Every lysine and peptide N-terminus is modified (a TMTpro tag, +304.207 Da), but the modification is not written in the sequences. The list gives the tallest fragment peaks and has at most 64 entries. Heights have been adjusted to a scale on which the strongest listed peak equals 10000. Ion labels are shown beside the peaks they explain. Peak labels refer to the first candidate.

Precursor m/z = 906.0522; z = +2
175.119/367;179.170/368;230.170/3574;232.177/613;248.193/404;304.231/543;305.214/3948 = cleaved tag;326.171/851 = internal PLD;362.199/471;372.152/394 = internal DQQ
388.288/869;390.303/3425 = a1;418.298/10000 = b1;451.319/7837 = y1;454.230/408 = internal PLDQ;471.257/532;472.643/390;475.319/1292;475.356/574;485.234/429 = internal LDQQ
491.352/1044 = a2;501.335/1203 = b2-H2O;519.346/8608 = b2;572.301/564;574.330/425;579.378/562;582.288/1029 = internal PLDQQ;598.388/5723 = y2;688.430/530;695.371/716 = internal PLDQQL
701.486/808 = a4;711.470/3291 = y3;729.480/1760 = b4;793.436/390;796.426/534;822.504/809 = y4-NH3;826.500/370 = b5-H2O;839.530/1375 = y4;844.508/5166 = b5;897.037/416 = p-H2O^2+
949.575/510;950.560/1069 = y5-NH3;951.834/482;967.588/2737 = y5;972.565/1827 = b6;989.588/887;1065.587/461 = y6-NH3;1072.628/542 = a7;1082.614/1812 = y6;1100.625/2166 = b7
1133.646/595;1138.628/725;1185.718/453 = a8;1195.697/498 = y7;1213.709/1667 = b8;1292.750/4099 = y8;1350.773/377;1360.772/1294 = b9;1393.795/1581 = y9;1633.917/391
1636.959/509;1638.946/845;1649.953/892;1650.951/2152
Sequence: LTPLDQQLFK - very strong, 99%
Chemical formula: C72[13C]14H141N15[15N]4O22
Theoretical neutral mass: 1810.0850 Da
Intensity explained: 79%
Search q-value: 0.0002
Measured neutral mass: 1810.090 Da
Order not shown by the fragments: none

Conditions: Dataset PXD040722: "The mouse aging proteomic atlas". The sample was taken from Mus musculus. Experimental condition: strain: C57BL/6J; genotype: wild type; mixed in run: ages 6, 15, 24 and 30 months. Peptides were produced with trypsin as the protease. Instrument | Orbitrap Fusion Lumos.